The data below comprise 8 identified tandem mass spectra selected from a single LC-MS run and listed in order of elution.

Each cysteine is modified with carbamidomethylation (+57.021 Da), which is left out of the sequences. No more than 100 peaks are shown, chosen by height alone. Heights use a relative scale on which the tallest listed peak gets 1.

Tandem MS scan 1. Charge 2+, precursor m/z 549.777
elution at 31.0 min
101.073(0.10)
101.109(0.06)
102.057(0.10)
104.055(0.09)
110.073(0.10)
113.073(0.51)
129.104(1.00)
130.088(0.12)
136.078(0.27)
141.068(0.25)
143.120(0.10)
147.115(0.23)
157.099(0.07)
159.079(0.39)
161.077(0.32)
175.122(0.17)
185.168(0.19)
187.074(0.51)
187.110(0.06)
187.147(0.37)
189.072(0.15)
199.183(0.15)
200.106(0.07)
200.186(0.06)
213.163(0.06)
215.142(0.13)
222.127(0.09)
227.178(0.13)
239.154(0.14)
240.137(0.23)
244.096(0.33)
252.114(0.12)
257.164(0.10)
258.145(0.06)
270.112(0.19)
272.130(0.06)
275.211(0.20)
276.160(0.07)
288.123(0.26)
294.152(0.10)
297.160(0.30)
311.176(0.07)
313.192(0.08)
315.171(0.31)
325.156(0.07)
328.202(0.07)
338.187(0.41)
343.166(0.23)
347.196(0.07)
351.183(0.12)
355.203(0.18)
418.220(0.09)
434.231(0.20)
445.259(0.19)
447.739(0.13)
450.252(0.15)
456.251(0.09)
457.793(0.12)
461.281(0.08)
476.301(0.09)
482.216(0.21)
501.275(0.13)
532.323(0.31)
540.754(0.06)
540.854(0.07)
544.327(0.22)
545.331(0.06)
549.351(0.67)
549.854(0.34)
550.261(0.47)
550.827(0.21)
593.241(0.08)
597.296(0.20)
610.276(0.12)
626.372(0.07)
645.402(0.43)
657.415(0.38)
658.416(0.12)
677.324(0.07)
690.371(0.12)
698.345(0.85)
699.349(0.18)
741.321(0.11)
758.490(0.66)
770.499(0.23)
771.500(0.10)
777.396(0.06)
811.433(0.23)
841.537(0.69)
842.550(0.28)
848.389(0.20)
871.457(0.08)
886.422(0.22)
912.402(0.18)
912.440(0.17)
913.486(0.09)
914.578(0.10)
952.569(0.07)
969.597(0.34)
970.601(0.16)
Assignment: GETITYSAEK (prob. 99%)
Assigned peaks:
- y1, 147.12
- y2, 276.16
- y3, 347.20
- y4, 434.23
- y5, 597.30
- y6, 698.35
- y7, 811.43
- b2, 187.07
- b3, 288.12
- y1-H2O, 129.10
- y1-NH3, 130.09
- y2-H2O, 258.15
- y8-H2O++, 447.74
- b3-H2O, 270.11
- a2, 159.08
- imm(K), 101.11
- imm(E), 102.06
- imm(Y), 136.08
- y6 iso1, 699.35
Probable co-eluting peptide: KQAILVAAQR (2+), giving y1 175.12, b2 257.16, b3 328.20, y4 445.26, y5 544.33, y6 657.42, y7 770.50, y8 841.54, y9 969.60

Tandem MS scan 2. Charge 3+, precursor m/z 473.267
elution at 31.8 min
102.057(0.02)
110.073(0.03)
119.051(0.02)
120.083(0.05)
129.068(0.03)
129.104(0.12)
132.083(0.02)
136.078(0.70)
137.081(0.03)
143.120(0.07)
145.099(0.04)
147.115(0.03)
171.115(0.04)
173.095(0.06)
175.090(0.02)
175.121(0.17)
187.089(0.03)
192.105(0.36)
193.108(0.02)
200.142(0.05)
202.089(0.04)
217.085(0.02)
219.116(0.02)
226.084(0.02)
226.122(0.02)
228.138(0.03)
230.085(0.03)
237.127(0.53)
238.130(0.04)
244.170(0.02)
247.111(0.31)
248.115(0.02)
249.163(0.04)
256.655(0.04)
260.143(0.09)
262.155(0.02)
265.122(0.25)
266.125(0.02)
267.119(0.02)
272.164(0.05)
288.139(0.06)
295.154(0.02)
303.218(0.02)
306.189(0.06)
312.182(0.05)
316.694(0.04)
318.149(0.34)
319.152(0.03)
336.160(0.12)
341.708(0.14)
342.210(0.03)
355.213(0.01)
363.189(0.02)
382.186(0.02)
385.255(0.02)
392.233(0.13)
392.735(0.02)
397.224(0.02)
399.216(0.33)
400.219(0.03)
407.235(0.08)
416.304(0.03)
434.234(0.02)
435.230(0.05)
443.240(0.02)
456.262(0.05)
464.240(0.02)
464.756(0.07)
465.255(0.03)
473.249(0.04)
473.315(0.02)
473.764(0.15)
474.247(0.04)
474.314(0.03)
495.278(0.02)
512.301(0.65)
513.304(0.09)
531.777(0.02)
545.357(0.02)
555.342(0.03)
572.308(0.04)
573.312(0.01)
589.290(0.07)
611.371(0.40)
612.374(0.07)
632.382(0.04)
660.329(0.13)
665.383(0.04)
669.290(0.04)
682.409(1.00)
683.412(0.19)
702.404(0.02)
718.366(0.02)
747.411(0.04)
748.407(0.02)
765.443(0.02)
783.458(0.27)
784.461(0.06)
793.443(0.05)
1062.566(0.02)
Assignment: KNITDVDSEIKR (prob. 90%)
Assigned peaks:
- y1, 175.12
- y2, 303.22
- y3, 416.30
- y5, 632.38
- y5++, 316.69
- y6, 747.41
- y9, 1062.57
- y9++, 531.78
- b5, 572.31
- y3-NH3++, 200.14
- b2-NH3, 226.12
- imm(E), 102.06
- b5 iso1, 573.31

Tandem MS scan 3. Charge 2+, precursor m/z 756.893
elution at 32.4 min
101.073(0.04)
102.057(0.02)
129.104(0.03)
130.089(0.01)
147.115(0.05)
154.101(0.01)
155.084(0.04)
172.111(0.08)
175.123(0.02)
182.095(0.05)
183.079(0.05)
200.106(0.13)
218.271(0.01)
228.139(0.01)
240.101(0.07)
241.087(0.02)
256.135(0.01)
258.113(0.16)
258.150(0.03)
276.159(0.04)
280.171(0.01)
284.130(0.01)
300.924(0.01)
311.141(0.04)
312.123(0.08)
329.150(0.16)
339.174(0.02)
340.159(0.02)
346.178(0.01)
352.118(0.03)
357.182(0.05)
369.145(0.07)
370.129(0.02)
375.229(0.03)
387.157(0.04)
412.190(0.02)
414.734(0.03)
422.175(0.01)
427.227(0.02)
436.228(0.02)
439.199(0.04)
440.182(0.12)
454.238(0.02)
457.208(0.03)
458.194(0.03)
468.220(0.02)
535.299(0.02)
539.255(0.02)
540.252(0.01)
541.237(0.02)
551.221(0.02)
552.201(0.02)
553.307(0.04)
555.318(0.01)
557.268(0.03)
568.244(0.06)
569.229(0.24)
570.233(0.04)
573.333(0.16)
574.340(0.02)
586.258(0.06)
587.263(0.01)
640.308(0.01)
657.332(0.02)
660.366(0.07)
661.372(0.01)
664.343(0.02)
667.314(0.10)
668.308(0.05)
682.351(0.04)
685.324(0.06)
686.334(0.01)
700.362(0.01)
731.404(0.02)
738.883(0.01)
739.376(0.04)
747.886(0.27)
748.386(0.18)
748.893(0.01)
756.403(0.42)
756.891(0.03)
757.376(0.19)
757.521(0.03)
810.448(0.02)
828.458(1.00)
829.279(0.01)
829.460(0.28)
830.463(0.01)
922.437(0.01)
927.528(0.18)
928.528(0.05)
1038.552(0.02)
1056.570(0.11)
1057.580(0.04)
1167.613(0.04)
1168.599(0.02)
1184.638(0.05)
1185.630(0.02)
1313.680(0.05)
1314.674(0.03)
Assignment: QAEQEVPASPTVEK (prob. 99%)
Assigned peaks:
- y1, 147.12
- y2, 276.16
- y3, 375.23
- y5, 573.33
- y6, 660.37
- y7, 731.40
- y8, 828.46
- y8++, 414.73
- y9, 927.53
- y10, 1056.57
- y11, 1184.64
- y12, 1313.68
- b2, 200.11
- b3, 329.15
- b4, 457.21
- b5, 586.26
- b6, 685.32
- y1-H2O, 129.10
- y1-NH3, 130.09
- y2-H2O, 258.15
- y5-H2O, 555.32
- y8-H2O, 810.45
- y10-H2O, 1038.55
- y11-NH3, 1167.61
- b2-H2O, 182.10
- b2-NH3, 183.08
- b3-H2O, 311.14
- b3-NH3, 312.12
- b4-H2O, 439.20
- b4-NH3, 440.18
- b5-H2O, 568.24
- b5-NH3, 569.23
- b6-H2O, 667.31
- b9-H2O, 922.44
- a1, 101.07
- a2, 172.11
- a6, 657.33
- p-H2O++, 747.89
- p++, 756.89
- EQ-H2O internal, 240.10
- PAS internal, 256.14
- EQ internal, 258.11
- QEV-H2O internal, 339.17
- QEV internal, 357.18
- EQE-H2O internal, 369.15
- EQE internal, 387.16
- PTVE internal, 427.23
- QEVP internal, 454.24
- AEQE internal, 458.19
- PASPTV internal, 553.31
- imm(E), 102.06
- b5-NH3 iso1, 570.23
- y5 iso1, 574.34
- b5 iso1, 587.26
- y6 iso1, 661.37
- p-H2O++ iso1, 748.39
- p-H2O++ iso2, 748.89
- y8 iso1, 829.46
- y8 iso2, 830.46
- y9 iso1, 928.53
- y10 iso1, 1057.58
- y12 iso1, 1314.67

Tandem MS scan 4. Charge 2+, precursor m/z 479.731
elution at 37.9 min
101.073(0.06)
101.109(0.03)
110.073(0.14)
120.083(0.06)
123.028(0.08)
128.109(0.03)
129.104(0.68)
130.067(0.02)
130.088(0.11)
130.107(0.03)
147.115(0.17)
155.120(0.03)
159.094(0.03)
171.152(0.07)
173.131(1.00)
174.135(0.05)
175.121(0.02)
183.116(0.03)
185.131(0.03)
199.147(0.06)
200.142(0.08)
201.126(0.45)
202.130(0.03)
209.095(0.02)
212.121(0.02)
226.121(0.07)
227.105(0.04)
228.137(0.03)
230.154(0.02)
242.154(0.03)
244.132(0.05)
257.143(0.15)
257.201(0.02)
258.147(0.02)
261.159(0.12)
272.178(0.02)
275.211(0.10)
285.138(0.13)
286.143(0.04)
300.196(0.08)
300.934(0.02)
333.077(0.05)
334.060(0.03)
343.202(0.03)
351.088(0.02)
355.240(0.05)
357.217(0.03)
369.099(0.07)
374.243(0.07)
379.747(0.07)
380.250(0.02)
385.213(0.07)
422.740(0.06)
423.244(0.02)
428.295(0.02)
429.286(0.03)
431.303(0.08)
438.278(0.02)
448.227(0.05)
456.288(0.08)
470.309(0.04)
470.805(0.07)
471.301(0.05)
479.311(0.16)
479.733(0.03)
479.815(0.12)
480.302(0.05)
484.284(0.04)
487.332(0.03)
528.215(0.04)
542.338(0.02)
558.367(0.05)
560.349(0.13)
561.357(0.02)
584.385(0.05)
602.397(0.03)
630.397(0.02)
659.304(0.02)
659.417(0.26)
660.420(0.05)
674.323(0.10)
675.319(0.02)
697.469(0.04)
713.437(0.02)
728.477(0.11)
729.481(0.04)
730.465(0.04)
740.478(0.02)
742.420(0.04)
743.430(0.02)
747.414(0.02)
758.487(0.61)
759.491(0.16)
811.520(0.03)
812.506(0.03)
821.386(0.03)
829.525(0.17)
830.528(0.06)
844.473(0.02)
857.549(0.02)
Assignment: HFPEWDK (prob. 90%)
Assigned peaks:
- y1, 147.12
- y3, 448.23
- y5, 674.32
- y6, 821.39
- b2, 285.14
- y1-H2O, 129.10
- y1-NH3, 130.09
- y2-H2O, 244.13
- a2, 257.14
- p++, 479.73
- imm(K), 101.11
- imm(H), 110.07
- imm(F), 120.08
- imm(W), 159.09
- y1-H2O iso1, 130.11
- a2 iso1, 258.15
- b2 iso1, 286.14

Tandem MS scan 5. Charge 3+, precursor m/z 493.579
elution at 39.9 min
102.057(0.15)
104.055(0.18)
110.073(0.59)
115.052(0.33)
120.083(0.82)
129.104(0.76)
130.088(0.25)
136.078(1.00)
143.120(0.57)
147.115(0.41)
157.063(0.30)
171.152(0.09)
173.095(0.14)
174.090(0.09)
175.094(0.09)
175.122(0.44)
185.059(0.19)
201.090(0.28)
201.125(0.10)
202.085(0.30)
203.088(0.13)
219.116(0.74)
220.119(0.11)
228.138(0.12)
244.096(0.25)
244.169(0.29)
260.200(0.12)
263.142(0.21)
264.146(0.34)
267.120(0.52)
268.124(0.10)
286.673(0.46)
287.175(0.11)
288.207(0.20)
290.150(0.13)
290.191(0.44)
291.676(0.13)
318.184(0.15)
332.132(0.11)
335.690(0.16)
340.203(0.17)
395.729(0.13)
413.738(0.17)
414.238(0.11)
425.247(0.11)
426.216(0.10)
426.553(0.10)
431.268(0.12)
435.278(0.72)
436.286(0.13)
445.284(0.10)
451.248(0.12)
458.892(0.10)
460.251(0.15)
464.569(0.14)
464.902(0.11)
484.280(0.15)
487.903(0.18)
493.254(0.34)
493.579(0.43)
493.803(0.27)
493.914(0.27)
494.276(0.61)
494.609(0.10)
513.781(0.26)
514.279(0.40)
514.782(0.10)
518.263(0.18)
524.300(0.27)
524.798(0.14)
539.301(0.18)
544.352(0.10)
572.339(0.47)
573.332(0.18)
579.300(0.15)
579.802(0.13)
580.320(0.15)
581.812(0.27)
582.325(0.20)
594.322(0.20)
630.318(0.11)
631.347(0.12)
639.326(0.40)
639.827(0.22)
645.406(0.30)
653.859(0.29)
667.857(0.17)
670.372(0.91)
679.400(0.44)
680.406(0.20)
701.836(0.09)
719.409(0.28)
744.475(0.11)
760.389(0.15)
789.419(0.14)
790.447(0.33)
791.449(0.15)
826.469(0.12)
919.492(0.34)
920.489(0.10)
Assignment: SNDDKEAFHFIR (prob. 99%)
Assigned peaks:
- y1, 175.12
- y2, 288.21
- y3, 435.28
- y4, 572.34
- y4++, 286.67
- y5, 719.41
- y6, 790.45
- y6++, 395.73
- y7, 919.49
- y7++, 460.25
- y8++, 524.30
- y9++, 581.81
- y10++, 639.33
- y10+++, 426.55
- y11+++, 464.57
- b2, 202.09
- y7-H2O++, 451.25
- y10-H2O++, 630.32
- b2-NH3, 185.06
- a2, 174.09
- p-NH3+++, 487.90
- p+++, 493.58
- imm(E), 102.06
- imm(H), 110.07
- imm(F), 120.08
- y4++ iso1, 287.18
- y11+++ iso1, 464.90
- p+++ iso1, 493.91
- y8++ iso1, 524.80
- y10++ iso1, 639.83
- y6 iso1, 791.45
- y7 iso1, 920.49
Probable co-eluting peptide: GGEVTLLGNK (2+), giving b2 115.05, y1 147.12, b3 244.10, y3 318.18, y4 431.27, y5 544.35, y6 645.41, y7 744.48

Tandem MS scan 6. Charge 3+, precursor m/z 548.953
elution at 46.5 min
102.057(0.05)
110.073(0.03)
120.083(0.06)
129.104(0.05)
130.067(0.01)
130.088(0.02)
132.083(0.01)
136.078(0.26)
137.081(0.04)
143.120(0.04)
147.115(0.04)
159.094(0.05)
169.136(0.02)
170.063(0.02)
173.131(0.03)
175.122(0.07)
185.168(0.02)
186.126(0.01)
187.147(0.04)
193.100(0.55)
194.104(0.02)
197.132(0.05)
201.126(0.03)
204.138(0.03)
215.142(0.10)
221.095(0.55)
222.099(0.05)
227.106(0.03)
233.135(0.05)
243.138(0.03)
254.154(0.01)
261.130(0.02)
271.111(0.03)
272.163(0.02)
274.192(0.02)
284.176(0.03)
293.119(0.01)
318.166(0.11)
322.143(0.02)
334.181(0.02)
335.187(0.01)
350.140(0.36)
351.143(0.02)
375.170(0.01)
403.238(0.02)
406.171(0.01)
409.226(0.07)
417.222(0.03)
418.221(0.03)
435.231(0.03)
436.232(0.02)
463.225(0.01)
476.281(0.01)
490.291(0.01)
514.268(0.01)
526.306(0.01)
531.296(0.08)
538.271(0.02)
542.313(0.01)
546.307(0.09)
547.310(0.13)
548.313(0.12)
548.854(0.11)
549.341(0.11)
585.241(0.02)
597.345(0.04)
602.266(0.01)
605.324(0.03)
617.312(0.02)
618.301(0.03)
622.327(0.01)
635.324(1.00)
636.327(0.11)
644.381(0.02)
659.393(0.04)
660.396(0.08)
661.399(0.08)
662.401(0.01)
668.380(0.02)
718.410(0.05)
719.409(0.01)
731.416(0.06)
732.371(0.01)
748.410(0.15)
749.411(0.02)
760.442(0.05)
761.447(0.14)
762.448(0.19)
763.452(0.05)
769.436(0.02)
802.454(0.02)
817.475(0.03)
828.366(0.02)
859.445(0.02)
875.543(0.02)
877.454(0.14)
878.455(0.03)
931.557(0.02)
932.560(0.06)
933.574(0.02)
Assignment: WGKDDPEVLEESLK (prob. 90%)
Assigned peaks:
- y1, 147.12
- y4, 476.28
- y5, 605.32
- y6, 718.41
- y7, 817.48
- b5, 602.27
- b7, 828.37
- y1-H2O, 129.10
- y1-NH3, 130.09
- b5-NH3, 585.24
- b7-NH3++, 406.17
- imm(E), 102.06
- imm(W), 159.09
- y6 iso1, 719.41
Probable co-eluting peptide: M(ox)ILDKDLASIQEVR (3+), giving y1 175.12, b2 261.13, y2 274.19, y3 403.24, y4 531.30, y5 644.38, y6 731.42, b6 732.37, y7 802.45

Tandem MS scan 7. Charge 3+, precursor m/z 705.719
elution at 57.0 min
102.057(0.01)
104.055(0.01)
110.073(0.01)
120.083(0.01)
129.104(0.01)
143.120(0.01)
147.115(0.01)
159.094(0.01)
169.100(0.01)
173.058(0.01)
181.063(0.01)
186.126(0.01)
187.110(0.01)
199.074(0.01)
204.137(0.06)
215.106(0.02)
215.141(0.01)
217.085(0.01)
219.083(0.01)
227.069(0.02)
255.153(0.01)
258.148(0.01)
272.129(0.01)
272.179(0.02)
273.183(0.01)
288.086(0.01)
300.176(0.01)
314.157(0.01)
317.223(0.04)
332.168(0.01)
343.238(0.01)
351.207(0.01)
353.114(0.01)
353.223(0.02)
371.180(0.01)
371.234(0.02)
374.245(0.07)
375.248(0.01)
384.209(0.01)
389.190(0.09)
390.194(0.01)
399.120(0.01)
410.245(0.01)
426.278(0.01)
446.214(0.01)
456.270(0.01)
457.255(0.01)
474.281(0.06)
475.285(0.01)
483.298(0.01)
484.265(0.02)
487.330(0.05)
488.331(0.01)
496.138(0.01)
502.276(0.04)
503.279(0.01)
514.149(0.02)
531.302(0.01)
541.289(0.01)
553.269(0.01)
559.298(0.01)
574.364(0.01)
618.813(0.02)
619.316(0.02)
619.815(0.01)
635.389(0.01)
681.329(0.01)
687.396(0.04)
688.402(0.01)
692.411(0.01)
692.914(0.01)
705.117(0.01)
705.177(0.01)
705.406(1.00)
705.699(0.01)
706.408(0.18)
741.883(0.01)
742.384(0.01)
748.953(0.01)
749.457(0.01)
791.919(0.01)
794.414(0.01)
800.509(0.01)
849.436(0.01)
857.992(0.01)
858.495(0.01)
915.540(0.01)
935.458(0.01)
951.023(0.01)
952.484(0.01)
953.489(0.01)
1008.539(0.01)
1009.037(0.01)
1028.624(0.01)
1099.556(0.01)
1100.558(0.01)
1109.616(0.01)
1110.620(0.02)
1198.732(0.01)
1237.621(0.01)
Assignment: VDGESMINAGILDGDKLIVR (prob. 90%)
Assigned peaks:
- y7, 800.51
- y8, 915.54
- y9, 1028.62
- y11, 1198.73
- y12++, 635.39
- y13++, 692.41
- y14++, 748.95
- y16++, 857.99
- y18++, 951.02
- y19++, 1008.54
- b2, 215.11
- b3, 272.13
- a2, 187.11
- imm(E), 102.06
- imm(M), 104.06
- y13++ iso1, 692.91
- y14++ iso1, 749.46
- y16++ iso1, 858.50
- y19++ iso1, 1009.04
Probable co-eluting peptide: EDGDDVFVHFSAIQSDGFK (3+), giving y1 147.12, y3 351.21, y5 553.27, y6 681.33, y7 794.41, y9 952.48, y10 1099.56

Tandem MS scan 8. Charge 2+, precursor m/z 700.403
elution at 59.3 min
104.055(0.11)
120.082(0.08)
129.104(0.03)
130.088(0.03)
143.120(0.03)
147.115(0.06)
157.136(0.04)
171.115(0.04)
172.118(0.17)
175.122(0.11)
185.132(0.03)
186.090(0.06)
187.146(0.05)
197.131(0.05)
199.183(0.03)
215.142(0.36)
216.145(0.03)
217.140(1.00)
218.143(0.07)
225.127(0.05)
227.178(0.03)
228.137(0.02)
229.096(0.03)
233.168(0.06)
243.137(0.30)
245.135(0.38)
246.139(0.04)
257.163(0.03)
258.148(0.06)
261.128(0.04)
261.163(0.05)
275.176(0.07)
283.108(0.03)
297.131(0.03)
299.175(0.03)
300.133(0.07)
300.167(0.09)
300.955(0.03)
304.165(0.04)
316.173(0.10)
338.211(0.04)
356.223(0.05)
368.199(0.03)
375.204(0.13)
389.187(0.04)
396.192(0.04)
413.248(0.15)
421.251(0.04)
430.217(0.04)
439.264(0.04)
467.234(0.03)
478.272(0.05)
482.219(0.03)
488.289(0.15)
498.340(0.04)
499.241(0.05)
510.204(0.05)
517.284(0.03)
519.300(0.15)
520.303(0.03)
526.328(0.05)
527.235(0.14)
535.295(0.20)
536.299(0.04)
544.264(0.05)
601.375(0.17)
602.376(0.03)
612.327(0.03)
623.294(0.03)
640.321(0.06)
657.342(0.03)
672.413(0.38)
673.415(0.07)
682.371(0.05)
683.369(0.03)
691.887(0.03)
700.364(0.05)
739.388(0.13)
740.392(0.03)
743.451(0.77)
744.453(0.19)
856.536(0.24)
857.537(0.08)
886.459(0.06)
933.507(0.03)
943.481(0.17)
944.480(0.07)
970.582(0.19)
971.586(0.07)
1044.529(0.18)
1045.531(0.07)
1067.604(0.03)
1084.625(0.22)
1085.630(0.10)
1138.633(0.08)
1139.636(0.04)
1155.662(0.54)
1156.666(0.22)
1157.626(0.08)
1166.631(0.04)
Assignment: MIANNLAALLAER (prob. 99%)
Assigned peaks:
- y1, 175.12
- y2, 304.17
- y3, 375.20
- y4, 488.29
- y5, 601.38
- y6, 672.41
- y7, 743.45
- y8, 856.54
- y9, 970.58
- y10, 1084.63
- y11, 1155.66
- b2, 245.14
- b3, 316.17
- b4, 430.22
- b5, 544.26
- b6, 657.34
- y10-NH3, 1067.60
- y11-NH3, 1138.63
- b5-NH3, 527.24
- b6-NH3, 640.32
- a2, 217.14
- p-NH3++, 691.89
- IA-CO internal, 157.14
- IA internal, 185.13
- AN internal, 186.09
- LL-CO internal, 199.18
- LL internal, 227.18
- NL internal, 228.14
- NN internal, 229.10
- IAN internal, 299.18
- ANN internal, 300.13
- imm(M), 104.06
- a2 iso1, 218.14
- b2 iso1, 246.14
- y5 iso1, 602.38
- y6 iso1, 673.42
- y7 iso1, 744.45
- y8 iso1, 857.54
- y9 iso1, 971.59
- y10 iso1, 1085.63
- y11-NH3 iso1, 1139.64
- y11 iso1, 1156.67

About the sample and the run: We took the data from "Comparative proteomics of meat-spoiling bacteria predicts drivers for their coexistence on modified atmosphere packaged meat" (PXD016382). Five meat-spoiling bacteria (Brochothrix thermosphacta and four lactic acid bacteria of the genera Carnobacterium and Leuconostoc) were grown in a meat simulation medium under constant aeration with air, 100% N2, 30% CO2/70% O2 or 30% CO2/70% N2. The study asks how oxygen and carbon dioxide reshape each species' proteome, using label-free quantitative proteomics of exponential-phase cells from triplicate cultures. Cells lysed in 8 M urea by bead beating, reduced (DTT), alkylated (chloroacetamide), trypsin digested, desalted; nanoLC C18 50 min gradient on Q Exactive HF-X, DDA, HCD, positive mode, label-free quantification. Sample conditions: material: bacterial cells; medium: meat simulation medium; time: exponential growth phase. Proteins were digested with trypsin. The instrument was Q Exactive HF-X, and the fragmentation method was HCD.